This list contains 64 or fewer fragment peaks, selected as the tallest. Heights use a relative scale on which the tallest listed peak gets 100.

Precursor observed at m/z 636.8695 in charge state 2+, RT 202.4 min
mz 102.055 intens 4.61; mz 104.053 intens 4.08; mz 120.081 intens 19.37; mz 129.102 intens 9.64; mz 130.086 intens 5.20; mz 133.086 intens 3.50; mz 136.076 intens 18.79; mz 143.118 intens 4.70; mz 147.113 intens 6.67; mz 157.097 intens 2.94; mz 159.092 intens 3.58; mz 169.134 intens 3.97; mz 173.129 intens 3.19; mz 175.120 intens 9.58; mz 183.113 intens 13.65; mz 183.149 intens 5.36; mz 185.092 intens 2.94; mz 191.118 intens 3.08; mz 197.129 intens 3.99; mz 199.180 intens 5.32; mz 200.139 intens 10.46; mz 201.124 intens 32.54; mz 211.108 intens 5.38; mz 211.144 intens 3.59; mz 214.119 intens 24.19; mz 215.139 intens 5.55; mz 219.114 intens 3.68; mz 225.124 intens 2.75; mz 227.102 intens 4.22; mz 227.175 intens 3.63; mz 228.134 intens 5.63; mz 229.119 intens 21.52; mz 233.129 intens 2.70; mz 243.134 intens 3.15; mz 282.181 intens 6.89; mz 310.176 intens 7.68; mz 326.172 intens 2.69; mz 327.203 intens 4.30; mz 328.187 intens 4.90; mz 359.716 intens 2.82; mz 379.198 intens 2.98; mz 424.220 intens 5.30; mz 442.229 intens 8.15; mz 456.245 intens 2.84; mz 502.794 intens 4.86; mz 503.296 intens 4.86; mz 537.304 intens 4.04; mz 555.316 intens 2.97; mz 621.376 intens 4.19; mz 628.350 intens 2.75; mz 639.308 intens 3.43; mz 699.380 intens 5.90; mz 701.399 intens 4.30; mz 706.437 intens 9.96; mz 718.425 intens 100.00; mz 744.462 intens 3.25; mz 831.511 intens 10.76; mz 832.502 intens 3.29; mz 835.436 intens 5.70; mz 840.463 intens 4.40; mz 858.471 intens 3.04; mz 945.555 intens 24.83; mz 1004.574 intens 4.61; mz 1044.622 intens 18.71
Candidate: Q[Deamidated]VVNIPSFIVR, probability 99%
PTMs: deamidation on Q1
Elemental formula: C59H97N15O16
Source protein: Small ribosomal subunit protein uS4 (RPS9, P46781)
Organism: Homo sapiens
Precursor neutral mass: 1271.724 Da
Residues whose order the peaks leave open: Q1-V2, S7-V10
Explained peaks:
- 718.43: y6
- 201.12: a2
- 945.56: y8
- 214.12: int VN
- 229.12: b2
- 120.08: Imm-F
- 1044.62: y9
- 831.51: y7
- 200.14: int NI-CO
- 175.12: y1
- 442.23: b4
- 310.18: b3-H2O
- 228.13: int NI
- 211.11: b2-H2O
- 183.15: int IP-CO
- 424.22: b4-H2O
- 328.19: b3
- 102.06: a1
- 327.20: int VNI
- 701.40: y6-NH3
- 621.38: y5
- 537.30: b5-H2O
- 211.14: int IP
- 555.32: b5
- 157.10: int PS-CO
- 185.09: int PS
- 359.72: y6^2

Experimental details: Source organism: Homo sapiens. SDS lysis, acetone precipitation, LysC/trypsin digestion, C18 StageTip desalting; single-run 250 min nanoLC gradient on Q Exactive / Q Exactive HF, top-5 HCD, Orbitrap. Sample conditions: material: cell line; strain: OVISE. enzyme=trypsin. Fragmentation used: HCD.